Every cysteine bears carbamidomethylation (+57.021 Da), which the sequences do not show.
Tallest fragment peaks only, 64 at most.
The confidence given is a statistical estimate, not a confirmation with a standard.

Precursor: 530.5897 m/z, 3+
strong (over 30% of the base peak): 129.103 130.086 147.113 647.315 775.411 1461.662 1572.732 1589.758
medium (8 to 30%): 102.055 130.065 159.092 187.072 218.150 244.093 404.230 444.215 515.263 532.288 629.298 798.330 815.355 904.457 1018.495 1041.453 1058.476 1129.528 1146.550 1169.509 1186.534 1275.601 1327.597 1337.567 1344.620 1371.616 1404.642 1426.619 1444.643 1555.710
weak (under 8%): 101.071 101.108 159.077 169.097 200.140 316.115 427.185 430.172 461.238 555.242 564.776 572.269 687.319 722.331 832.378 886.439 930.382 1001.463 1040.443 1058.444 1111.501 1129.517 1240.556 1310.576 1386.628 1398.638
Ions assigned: 147.113 (y1 +K), 218.150 (y2 +A), 404.230 (y3 +W), 532.288 (y4 +Q), 647.315 (y5 +D), 775.411 (y6 +K), 904.457 (y7 +E), 1018.495 (y8 +N), 1146.550 (y9 +Q), 1275.601 (y10 +E), 1404.642 (y11 +E), 1461.662 (y12 +G), 444.215 (b4), 572.269 (b5 +Q), 815.355 (b7 +NE), 1058.476 (b9 +KD), 1186.534 (b10 +Q), 722.331 (b12(2+) +WA), 129.103 (y1-H2O), 130.086 (y1-NH3), 200.140 (y2-H2O), 515.263 (y4-NH3), 886.439 (y7-H2O), 1001.463 (y8-NH3), 1129.528 (y9-NH3), 564.776 (y9-H2O(2+)), 1386.628 (y11-H2O), 1444.643 (y12-NH3), 169.097 (b2-NH3), 427.185 (b4-NH3), 555.242 (b5-NH3), 798.330 (b7-NH3), 1041.453 (b9-NH3), 1169.509 (b10-NH3), 1426.619 (b12-NH3), 101.108 (a1), 1589.758 (parent), 159.077 (internal-GE-CO), 187.072 (internal-GE), 244.093 (internal-NE), 316.115 (internal-GEE), 430.172 (internal-DQW), 101.071 (immonium Q), 102.055 (immonium E), 159.092 (immonium W)
Best match: KGEEQNEKDQWAK 99%
PTMs: none; Theoretical neutral mass: 1588.7481 Da; Error: -0.6 ppm; Bond coverage: 12 of 12; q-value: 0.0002; Protein match: Sodium stibogluconate resistance protein (Tb07.27E10.660, Q57ZF5); Position in protein: 67-79; Measured neutral mass: 1588.747 Da; Order taken from the database: none

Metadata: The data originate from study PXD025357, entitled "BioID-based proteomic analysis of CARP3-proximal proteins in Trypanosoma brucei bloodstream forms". Derived from Trypanosoma brucei. The sample: material: cells; time: bloodstream form. Protein digestion was performed with trypsin. The mass spectrometer used for acquisition was Q Exactive. Where isotope peaks gave a fragment's charge, it was converted to its singly charged m/z.